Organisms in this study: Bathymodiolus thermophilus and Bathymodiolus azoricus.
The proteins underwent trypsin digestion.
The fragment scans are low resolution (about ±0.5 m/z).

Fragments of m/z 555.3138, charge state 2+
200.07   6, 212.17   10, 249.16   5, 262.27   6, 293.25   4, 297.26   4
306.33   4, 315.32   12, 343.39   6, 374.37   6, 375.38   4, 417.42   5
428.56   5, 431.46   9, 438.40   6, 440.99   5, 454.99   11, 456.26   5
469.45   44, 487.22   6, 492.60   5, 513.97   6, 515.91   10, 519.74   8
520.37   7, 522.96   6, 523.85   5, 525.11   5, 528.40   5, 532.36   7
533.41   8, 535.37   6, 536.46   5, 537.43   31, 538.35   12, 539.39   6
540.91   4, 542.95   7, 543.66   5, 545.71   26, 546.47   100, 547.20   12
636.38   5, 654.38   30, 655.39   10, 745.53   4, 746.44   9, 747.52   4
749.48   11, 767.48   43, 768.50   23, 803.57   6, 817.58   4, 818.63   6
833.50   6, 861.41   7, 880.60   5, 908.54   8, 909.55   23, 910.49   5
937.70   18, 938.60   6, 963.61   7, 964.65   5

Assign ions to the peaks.
262.27 (y2+), 654.38 (y5+), 767.48 (y6+), 880.60 (y7+), 937.70 (y8+), 469.45 (y8++), 519.74 (y9++), 343.39 (b4+), 456.26 (b5+), 963.61 (b9+), 535.37 (y4-H2O+), 636.38 (y5-H2O+), 749.48 (y6-H2O+), 212.17 (b3-H2O+), 438.40 (b5-H2O+), 315.32 (a4+), 546.47 (precursor-H2O++), 547.20 (precursor-NH3++), 655.39 (y5+ M+1), 768.50 (y6+ M+1), 938.60 (y8+ M+1), 964.65 (b9+ M+1)

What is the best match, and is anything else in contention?
ATGILTYKDK (99%)

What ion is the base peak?
Ion precursor-H2O++ is the peak at m/z 546.47: the whole peptide after loss of water.

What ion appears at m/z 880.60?
Peak at m/z 880.60, assigned y7+: the last 7 residues (ILTYKDK), charge 1+.

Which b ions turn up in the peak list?
b4, b5 and b9.

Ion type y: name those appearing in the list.
y2, y5, y6, y7, y8 and y9.